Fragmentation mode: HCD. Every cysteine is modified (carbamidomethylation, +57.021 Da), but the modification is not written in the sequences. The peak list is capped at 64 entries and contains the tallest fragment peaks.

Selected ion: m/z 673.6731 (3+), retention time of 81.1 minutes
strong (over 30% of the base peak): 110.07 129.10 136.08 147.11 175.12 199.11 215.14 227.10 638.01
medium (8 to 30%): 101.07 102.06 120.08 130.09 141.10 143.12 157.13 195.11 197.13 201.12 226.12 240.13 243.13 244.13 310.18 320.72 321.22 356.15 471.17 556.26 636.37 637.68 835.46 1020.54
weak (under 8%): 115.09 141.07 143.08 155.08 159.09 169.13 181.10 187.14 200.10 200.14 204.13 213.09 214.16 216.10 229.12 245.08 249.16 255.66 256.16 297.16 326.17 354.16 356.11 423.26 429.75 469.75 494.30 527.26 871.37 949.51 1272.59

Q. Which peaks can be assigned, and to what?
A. 147.11 y1 +K, 310.18 y2 +Y, 423.26 y3 +L, 494.30 y4 +A, 636.37 y6 +AA, 835.46 y8 +AQ, 949.51 y9 +N, 227.10 b2 +PE, 356.15 b3 +E, 471.17 b4 +D, 871.37 b8, 129.10 y1-H2O, 130.09 y1-NH3, 199.11 a2, 256.16 int. AAL, 101.07 immonium Q, 102.06 immonium E, 136.08 immonium Y

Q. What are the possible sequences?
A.
* PEEDLTADKANAQAAALYK - 99%